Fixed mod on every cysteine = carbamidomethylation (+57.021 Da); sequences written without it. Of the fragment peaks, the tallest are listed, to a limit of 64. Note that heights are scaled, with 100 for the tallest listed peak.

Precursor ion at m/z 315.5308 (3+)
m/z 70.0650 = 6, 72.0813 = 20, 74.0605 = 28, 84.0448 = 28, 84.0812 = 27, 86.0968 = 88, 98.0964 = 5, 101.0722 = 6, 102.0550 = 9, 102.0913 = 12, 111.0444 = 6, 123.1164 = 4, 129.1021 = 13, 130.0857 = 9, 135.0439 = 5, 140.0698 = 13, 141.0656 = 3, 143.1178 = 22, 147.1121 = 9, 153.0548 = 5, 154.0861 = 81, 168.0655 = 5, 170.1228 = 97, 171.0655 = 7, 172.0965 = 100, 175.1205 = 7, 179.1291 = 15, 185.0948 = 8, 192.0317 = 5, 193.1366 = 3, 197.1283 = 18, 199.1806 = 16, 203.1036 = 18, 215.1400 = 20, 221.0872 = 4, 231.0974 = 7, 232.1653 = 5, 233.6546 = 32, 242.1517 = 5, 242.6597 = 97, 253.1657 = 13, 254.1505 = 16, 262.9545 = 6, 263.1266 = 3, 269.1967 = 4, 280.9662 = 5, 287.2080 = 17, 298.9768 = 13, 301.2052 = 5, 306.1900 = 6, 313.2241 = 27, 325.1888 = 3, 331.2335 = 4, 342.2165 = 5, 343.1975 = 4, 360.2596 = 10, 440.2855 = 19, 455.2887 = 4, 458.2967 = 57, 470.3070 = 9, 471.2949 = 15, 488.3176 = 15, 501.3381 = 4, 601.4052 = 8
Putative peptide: TELIQK[Methyl]AK
Confidence: speculative
Fragment assignments: 74.0605 y1++; 84.0448 immonium E-H2O; 84.0812 immonium K-NH3; 86.0968 immonium L/I; 101.0722 immonium Q; 102.0550 immonium E; 129.1021 y1-H2O+; 130.0857 y1-NH3+; 147.1121 y1+; 203.1036 a2+; 231.0974 b2+; 301.2052 y5++; 360.2596 y3+; 470.3070 y4-H2O+; 471.2949 y4-NH3+; 488.3176 y4+; 601.4052 y5+

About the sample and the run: The specimen is from Mus musculus. Experimental condition: material: cerebral cortex; genotype: 14-3-3θ S232D knock-in; sex: male; time: 3 months of age; extract: anti-14-3-3θ immunoprecipitation. Digestion: trypsin. Spectra were recorded on LTQ Orbitrap Velos using HCD fragmentation.